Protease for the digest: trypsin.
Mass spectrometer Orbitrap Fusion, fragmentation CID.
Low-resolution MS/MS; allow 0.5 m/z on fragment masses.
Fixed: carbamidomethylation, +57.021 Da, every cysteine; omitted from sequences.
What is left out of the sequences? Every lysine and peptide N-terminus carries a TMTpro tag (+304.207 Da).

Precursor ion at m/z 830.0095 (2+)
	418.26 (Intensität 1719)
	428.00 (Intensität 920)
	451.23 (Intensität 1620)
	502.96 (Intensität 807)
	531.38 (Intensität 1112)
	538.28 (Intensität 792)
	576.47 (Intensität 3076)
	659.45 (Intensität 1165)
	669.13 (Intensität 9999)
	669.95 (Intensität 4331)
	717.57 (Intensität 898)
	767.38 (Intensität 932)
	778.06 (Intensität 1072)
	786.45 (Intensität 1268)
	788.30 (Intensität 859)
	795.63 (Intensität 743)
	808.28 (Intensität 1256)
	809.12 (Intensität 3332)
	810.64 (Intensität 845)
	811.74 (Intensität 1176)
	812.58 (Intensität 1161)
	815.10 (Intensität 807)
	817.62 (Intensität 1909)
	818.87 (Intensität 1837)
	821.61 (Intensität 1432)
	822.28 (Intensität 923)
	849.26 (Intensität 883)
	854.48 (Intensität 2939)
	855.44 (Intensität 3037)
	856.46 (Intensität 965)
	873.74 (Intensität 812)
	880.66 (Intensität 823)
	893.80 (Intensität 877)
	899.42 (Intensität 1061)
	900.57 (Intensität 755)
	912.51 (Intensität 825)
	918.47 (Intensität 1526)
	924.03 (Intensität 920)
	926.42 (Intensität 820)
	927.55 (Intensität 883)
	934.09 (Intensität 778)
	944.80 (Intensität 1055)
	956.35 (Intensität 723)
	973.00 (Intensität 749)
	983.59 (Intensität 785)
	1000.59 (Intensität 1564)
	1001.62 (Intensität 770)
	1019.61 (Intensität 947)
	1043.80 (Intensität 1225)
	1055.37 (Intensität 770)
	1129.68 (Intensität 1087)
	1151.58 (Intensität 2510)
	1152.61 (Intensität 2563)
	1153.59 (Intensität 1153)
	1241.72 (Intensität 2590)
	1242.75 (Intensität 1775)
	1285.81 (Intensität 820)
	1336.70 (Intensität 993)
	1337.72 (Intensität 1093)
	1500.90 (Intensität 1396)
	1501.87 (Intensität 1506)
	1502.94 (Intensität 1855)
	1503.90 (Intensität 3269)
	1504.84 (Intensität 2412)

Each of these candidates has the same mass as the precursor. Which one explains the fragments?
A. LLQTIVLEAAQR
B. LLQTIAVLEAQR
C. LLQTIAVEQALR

Final answer: B, LLQTIAVLEAQR. Number of matched b and y ions: 10 for A, 12 for B and 10 for C.

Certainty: 99%
Peak annotations:
855.44  b(5)-H2O
1241.72  y(11)
1242.75  y(11) isotope
418.26  b(1)
1000.59  y(9)
786.45  y(7)
1043.80  b(7)
659.45  b(3)
531.38  b(2)
899.42  y(8)
927.55  b(6)-NH3
1285.81  b(9)
983.59  y(9)-NH3
1001.62  y(9) isotope
900.57  y(8) isotope